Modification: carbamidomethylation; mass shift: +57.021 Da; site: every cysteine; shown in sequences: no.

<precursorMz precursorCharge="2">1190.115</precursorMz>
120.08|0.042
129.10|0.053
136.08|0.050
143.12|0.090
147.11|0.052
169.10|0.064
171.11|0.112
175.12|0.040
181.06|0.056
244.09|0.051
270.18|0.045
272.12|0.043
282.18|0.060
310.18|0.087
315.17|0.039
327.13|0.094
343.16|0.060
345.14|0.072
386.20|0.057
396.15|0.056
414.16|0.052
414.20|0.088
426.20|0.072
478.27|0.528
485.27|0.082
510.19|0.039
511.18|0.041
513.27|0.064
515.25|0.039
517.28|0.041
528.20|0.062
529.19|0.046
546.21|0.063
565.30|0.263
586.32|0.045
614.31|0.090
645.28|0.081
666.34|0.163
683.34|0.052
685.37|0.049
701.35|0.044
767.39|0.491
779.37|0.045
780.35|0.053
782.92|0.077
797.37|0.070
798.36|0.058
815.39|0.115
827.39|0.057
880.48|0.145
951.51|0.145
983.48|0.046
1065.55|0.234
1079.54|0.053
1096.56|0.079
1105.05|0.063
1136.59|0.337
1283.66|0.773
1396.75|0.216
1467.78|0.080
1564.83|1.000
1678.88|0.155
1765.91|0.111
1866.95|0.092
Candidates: {"GIVN(deam)GATSNPAIFANAITTSPAYK": "high, 95%"}
Calculated monoisotopic mass: 2378.2118 Da
Cleavages seen: 19 of 23
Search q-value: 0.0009
Stretches of unproven order: G1-I2, N4-A6, P21-A22
Labelled peaks: y15 (1564.83); y12 (1283.66); y4 (478.27); y7 (767.39); y11 (1136.59); y5 (565.30); y10 (1065.55); y13 (1396.75); y6 (666.34); y16 (1678.88); y8 (880.48); y9 (951.51); b9 (815.39); b2 (171.11); y17 (1765.91); y18 (1866.95); b7 (614.31); a2 (143.12); y2 (310.18); a6 (485.27); y14 (1467.78); b12 (1096.56); y15 2+ (782.92); int N(deam)GAT (345.14); b9-H2O (797.37); b6 (513.27); int PA (169.10); y22 2+ (1105.05); int PAI (282.18); int VN(deam)GA (343.16); b9-NH3 (798.36); y1-H2O (129.10); b12-NH3 (1079.54); b8-H2O (683.34); y1 (147.11); int N(deam)GA (244.09); imm. Y (136.08); b11 (983.48); a7 (586.32); b3 (270.18); b8 (701.35); int VN(deam)G (272.12); imm. F (120.08)

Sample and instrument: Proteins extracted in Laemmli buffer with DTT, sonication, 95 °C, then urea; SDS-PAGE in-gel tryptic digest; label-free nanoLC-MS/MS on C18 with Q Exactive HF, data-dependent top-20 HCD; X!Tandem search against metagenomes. Experimental condition: organism: microbial mat metagenome (Epsilon- and Gammaproteobacteria); material: filamentous microbial biofilm; setting: shallow-water marine gas vent, about 3 m depth; extract: total protein, Laemmli buffer and urea, in-gel trypsin digest; method: label-free nanoLC-MS/MS, C18, Q Exactive HF, data-dependent acquisition. Digestion of the proteins employed trypsin.